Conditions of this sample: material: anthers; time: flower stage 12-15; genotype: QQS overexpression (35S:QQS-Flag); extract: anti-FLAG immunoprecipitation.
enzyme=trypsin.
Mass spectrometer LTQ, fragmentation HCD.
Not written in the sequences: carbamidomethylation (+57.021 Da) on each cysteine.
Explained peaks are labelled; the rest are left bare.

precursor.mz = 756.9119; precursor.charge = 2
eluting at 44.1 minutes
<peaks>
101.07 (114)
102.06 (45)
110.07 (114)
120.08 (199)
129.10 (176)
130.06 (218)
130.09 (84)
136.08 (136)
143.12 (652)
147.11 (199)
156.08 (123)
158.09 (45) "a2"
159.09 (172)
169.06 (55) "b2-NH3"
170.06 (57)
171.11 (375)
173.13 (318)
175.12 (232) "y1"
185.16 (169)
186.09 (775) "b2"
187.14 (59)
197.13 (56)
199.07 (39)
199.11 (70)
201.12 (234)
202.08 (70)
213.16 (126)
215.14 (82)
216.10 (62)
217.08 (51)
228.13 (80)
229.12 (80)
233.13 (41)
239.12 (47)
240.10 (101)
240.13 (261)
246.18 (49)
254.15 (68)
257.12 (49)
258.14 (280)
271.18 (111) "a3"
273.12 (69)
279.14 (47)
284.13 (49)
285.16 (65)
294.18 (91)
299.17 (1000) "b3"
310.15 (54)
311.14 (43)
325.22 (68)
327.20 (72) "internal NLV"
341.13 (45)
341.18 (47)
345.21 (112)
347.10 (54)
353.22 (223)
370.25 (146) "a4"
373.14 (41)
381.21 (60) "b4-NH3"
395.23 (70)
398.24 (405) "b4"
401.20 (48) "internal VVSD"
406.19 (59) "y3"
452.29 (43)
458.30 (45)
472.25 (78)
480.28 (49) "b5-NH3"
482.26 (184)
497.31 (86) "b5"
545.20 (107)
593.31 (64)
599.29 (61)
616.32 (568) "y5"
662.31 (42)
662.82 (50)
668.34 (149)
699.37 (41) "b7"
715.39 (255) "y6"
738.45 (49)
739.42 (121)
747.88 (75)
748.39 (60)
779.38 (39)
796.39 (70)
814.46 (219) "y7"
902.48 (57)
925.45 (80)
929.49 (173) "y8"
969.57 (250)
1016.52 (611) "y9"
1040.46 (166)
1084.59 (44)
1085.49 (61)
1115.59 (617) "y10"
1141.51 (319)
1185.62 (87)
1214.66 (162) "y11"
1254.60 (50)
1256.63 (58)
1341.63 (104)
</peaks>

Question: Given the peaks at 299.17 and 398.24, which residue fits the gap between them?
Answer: The peaks are 99.07 apart, matching valine (V) with residue mass 99.07.

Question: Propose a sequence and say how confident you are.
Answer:
  ANLVVSDVVPIACR, 99%

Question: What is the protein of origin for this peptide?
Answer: L-arabinokinase (AN1_LOCUS14623, A0A654FI53), residues 126 to 139 (not unique: other genes encoding it, 4).

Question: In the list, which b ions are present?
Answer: b2, b3, b4, b5 and b7.

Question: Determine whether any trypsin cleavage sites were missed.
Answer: Missed sites: 0.

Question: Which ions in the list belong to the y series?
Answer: y1, y3, y5, y6, y7, y8, y9, y10 and y11.